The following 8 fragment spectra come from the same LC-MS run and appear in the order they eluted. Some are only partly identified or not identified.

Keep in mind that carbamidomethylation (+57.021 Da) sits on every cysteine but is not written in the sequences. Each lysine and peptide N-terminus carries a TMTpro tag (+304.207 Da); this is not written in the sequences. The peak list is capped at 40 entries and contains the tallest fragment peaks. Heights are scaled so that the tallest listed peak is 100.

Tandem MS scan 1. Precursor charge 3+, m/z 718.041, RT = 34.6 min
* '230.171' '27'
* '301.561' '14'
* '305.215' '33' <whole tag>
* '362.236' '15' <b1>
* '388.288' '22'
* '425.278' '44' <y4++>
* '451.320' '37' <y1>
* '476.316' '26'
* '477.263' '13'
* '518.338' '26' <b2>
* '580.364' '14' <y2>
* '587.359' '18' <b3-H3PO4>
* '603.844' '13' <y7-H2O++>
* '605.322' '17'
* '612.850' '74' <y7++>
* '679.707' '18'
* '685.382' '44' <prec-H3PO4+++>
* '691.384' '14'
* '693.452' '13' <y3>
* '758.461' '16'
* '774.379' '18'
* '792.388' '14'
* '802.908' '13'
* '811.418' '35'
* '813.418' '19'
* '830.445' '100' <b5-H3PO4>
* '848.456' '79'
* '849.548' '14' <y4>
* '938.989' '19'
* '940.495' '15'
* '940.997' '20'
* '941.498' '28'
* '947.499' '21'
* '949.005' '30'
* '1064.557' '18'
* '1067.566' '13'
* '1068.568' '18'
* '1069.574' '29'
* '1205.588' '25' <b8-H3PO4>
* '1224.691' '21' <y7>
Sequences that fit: {"GRS[Phospho]QDYPDRLEK": 0.99}
Modifications: phosphorylation on S3 | Monoisotopic mass: 2151.0971 Da | Matched intensity: 47% | Protein's organism: Mus musculus | Order taken from the database: S3-D5, Y6-D8

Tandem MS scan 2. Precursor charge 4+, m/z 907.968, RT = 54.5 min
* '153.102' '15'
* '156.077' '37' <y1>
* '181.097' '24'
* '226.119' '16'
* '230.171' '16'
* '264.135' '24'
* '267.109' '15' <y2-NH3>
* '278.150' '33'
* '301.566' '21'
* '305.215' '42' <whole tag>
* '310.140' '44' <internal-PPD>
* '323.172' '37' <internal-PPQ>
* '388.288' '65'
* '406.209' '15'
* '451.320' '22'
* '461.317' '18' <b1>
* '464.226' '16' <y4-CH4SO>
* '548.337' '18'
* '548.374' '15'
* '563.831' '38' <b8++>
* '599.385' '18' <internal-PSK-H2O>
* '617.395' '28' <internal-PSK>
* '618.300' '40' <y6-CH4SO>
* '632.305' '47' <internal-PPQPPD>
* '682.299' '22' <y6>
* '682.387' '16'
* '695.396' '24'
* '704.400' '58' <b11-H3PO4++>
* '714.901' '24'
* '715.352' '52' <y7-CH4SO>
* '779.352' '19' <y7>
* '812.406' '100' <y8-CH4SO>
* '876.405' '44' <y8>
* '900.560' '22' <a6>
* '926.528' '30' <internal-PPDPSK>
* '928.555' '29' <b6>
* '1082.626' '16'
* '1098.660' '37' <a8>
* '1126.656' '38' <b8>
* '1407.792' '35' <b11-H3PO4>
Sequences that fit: {"RPTTPAPTPTT[Phospho]PPQPPDPSKPPPGPM[Oxidation]QH": 0.75, "RPTTPAPTPT[Phospho]TPPQPPDPSKPPPGPM[Oxidation]QH": 0.15}
Protein's organism: Mus musculus

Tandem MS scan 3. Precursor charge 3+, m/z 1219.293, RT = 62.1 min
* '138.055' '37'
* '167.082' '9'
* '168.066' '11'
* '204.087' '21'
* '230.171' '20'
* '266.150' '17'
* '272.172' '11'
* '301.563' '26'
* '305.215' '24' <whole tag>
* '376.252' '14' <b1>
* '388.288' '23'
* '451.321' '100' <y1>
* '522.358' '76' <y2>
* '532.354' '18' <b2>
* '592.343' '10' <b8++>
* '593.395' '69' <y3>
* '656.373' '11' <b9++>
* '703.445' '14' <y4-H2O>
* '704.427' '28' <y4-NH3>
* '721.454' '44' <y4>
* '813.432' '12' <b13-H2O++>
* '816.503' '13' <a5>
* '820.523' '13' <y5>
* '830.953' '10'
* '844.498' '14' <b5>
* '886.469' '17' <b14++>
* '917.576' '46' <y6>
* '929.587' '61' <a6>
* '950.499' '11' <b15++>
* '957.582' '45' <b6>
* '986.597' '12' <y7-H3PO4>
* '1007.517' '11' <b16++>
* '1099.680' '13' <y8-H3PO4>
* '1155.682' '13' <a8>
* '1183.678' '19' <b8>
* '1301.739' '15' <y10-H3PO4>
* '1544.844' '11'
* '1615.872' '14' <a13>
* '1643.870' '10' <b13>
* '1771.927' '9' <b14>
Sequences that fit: {"ARPSQLPEQSSSAQQNGSVSDIS[Phospho]PVQAAK": 0.99}
Modifications: phosphorylation on S23 | Monoisotopic mass: 3654.8500 Da | Matched intensity: 79% | Protein's organism: Mus musculus | Order taken from the database: P3-Q5, P7-E8, S10-A13, G17-S23

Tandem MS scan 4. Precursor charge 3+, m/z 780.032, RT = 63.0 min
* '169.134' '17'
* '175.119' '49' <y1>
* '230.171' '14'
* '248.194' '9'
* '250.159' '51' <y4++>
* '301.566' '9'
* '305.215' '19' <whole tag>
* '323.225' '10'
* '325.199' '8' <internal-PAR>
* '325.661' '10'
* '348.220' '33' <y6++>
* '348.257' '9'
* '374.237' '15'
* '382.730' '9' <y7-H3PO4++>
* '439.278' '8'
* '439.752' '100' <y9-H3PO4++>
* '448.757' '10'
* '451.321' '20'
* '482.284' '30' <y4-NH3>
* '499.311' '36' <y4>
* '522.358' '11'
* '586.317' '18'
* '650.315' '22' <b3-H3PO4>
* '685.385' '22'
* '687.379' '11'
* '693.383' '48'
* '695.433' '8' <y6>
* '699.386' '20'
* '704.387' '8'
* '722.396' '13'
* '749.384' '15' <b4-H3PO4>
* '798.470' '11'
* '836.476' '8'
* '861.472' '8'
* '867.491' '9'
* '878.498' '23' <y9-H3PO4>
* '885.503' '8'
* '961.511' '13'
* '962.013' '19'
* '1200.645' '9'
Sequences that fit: {"S[Phospho]M[Oxidation]EVLSVTDGGS[Phospho]PVPARR": 0.90}
Modifications: phosphorylation on S1, oxidation on M2 and phosphorylation on S12 | Monoisotopic mass: 2337.0762 Da | Matched intensity: 52% | Protein's organism: Mus musculus | Order taken from the database: S1-S12, P13-V14, P15-R17

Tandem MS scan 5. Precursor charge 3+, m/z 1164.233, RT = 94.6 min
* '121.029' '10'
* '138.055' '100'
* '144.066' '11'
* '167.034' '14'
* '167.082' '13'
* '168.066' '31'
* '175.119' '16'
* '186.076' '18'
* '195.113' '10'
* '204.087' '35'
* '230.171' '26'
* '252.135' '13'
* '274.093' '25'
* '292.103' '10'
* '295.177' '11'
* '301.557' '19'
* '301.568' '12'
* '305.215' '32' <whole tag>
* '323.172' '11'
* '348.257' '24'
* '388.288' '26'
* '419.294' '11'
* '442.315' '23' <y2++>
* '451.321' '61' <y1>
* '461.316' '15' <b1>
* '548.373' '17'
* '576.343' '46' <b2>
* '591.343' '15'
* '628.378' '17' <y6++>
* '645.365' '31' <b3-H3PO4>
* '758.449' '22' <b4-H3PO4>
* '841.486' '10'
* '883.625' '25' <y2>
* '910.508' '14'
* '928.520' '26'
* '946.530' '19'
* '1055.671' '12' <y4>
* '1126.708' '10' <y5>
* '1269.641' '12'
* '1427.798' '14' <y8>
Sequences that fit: {"RDS[Phospho]LTS[Phospho]PEDELGAEVGDEAGDKK": 0.60, "RDSLT[Phospho]S[Phospho]PEDELGAEVGDEAGDKK": 0.15, "RDS[Phospho]LT[Phospho]SPEDELGAEVGDEAGDKK": 0.10}
Protein's organism: Mus musculus

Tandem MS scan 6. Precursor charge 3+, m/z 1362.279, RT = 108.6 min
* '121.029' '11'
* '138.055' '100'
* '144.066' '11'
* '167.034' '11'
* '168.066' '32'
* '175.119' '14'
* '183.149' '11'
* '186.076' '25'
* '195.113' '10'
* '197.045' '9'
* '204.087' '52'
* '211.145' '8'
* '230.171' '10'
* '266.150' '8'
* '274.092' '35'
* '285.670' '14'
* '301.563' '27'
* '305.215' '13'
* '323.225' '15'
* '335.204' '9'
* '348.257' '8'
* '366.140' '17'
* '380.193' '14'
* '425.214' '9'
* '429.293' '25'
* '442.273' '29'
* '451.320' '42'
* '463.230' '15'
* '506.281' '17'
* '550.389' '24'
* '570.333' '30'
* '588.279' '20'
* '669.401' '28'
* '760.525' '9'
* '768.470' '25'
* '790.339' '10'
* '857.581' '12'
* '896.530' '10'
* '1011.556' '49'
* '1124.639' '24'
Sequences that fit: unknown

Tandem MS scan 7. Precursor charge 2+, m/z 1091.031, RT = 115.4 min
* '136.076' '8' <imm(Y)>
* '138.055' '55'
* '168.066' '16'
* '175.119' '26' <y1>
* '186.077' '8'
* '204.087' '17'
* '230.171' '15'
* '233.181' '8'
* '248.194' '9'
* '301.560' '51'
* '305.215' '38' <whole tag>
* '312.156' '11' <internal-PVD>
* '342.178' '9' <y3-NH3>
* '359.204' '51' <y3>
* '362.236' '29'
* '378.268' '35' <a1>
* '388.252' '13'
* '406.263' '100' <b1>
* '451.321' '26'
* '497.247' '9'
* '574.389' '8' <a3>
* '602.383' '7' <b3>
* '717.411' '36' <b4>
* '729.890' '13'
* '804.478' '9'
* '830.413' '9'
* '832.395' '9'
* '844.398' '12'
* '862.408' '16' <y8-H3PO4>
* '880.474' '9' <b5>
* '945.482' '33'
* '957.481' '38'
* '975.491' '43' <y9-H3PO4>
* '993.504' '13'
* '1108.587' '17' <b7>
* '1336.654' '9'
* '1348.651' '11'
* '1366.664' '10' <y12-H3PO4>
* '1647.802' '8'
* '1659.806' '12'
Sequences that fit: {"TPVDYIDLPYSSS[Phospho]PSR": 0.75, "TPVDYIDLPYS[Phospho]SSPSR": 0.15, "TPVDYIDLPYSS[Phospho]SPSR": 0.10}
Protein's organism: Mus musculus

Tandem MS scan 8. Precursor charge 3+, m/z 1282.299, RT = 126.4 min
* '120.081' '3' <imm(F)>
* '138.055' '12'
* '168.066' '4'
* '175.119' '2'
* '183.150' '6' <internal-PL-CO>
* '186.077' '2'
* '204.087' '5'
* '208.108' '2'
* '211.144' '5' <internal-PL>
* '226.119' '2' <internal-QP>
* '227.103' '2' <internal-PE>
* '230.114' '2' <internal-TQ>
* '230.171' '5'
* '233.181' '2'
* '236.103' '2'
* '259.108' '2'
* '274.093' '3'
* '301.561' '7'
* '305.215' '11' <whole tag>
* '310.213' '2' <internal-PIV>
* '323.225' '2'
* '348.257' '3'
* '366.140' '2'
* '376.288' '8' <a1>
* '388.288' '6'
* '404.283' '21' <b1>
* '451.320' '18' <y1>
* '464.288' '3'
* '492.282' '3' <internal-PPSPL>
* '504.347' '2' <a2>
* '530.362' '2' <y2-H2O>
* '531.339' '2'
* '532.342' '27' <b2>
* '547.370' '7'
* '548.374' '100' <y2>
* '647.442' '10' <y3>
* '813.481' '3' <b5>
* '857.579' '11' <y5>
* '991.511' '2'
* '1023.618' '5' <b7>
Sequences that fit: {"VQPPSPLPS[Phospho]SIDSNSS[Phospho]PEEATQFQPIVPK": 0.15, "VQPPSPLPSS[Phospho]IDSNSS[Phospho]PEEATQFQPIVPK": 0.15, "VQPPSPLPSSIDS[Phospho]NSS[Phospho]PEEATQFQPIVPK": 0.10, "VQPPSPLPSSIDSNS[Phospho]S[Phospho]PEEATQFQPIVPK": 0.10}

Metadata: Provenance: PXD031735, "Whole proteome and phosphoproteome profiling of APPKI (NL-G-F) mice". Derived from Mus musculus. Brain proteome and phosphoproteome of APP knock-in (NL-G-F) mice were profiled with TMT labelling and compared with wild type controls to understand molecular changes in amyloid pathology. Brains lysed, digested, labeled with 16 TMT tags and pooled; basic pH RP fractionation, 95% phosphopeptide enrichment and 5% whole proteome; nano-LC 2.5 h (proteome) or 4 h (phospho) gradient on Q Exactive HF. Digestion was done with trypsin. These are HCD spectra acquired on Q Exactive HF.